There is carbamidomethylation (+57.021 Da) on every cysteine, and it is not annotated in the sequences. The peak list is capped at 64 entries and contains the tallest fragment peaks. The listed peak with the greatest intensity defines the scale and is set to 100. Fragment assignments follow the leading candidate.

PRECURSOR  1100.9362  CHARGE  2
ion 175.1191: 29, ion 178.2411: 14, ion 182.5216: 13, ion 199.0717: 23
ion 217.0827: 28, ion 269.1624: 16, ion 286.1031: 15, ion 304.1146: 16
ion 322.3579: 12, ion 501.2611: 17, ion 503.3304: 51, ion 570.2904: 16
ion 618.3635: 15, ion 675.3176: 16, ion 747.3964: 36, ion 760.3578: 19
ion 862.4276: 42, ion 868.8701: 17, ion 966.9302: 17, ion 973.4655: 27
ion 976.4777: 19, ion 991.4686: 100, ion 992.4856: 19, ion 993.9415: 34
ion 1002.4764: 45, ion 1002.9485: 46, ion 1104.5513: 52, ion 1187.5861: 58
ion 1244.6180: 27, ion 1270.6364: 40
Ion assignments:
991.4686 y(8)
1187.5861 y(10)-H3PO4
1104.5513 y(9)
503.3304 y(4)
862.4276 y(7)
747.3964 y(6)
175.1191 y(1)
217.0827 b(2)
973.4655 y(8)-H2O
199.0717 b(2)-H2O
304.1146 b(3)
618.3635 y(5)
286.1031 b(3)-H2O
Proposed peptide: ESSES(ph)TNTT(ph)IEDEDTKVR
Assignment confidence: speculative
Other possibilities: ESSEST(ph)NTT(ph)IEDEDTKVR (speculative); ESS(ph)ESTNTT(ph)IEDEDTKVR (speculative); ESSES(ph)T(ph)NTTIEDEDTKVR (speculative)
Same sequence; the site is what is uncertain.
Neutral mass: 2199.858 Da

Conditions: Taxon: Mus musculus. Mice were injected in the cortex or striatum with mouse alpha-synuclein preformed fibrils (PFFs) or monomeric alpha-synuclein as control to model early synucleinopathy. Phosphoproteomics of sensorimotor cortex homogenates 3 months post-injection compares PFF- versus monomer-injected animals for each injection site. Proteins were digested with trypsin. Measured on Orbitrap Fusion Lumos (HCD).